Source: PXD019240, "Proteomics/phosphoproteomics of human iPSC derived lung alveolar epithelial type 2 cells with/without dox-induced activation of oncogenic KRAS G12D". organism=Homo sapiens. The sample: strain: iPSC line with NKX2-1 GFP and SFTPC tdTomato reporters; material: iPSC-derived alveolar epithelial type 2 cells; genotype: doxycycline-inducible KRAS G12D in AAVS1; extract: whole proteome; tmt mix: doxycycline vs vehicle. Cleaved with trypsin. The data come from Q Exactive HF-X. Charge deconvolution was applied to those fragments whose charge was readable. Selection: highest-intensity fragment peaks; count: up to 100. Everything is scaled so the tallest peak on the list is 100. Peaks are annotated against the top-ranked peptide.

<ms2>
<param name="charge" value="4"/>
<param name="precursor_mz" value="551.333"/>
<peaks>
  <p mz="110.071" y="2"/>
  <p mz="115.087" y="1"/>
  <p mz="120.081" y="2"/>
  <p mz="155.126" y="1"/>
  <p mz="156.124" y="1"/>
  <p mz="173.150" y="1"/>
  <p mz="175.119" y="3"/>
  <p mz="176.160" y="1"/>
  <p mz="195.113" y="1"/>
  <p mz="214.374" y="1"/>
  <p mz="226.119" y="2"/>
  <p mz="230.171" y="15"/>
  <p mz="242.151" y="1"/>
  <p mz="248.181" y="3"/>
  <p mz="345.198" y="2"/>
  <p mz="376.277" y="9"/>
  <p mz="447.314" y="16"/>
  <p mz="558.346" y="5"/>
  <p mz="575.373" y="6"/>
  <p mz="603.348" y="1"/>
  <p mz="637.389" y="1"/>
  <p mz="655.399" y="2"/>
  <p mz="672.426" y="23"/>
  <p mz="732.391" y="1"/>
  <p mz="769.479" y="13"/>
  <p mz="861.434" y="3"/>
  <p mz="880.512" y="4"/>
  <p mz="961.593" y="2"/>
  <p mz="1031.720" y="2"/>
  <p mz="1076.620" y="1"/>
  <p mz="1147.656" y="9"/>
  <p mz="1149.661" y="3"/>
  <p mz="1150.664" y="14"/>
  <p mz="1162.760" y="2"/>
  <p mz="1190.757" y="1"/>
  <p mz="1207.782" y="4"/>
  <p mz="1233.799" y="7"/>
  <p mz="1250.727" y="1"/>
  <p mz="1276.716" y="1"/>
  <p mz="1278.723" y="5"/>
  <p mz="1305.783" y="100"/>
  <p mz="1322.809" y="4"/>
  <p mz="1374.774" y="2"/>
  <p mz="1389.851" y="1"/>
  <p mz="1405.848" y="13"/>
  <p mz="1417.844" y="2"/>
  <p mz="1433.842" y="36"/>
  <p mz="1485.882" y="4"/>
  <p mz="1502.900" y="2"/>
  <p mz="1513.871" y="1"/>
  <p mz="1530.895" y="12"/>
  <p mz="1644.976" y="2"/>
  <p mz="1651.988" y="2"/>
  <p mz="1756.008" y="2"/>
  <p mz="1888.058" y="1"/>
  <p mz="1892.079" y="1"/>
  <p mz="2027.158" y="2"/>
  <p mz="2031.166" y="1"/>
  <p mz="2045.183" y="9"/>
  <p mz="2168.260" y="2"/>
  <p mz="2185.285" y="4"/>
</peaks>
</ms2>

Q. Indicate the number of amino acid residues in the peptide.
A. A total of 11 residues.

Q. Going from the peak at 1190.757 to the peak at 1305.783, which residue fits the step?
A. With a residue mass of 115.027, aspartate (D) matches the gap of 115.026.

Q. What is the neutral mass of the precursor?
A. Evaluating 4 × (m/z − 1.00728) gives 2201.303 Da.

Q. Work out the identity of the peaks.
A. 376.277 -> y1, 447.314 -> y2, 575.373 -> y3, 672.426 -> y4, 769.479 -> y5, 345.198 -> b1, 1190.757 -> b4, 1305.783 -> b5, 1433.842 -> b6, 1530.895 -> b7, 1756.008 -> b9, 558.346 -> y3-NH3, 655.399 -> y4-NH3, 880.512 -> y6-NH3, 1513.871 -> b7-NH3, 1031.720 -> a3, 1162.760 -> a4, 1405.848 -> a6, 1502.900 -> a7, 195.113 -> internal-PP, 226.119 -> internal-QP, 732.391 -> internal-K(tmt)MDQ, 961.593 -> internal-K(tmt)K(tmt)MD, 230.171 -> tag ion

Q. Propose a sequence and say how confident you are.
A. (tmt)-DK(tmt)K(tmt)MDQPPQAK(tmt)
Posterior probability: 99%
Close rivals: none

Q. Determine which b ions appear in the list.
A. b1, b4, b5, b6, b7 and b9.

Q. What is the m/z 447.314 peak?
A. m/z: 447.314 | Ion: y2 | Description: the last 2 residues (AK), charge 1+

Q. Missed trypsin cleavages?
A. missed=2; after K2 and K3.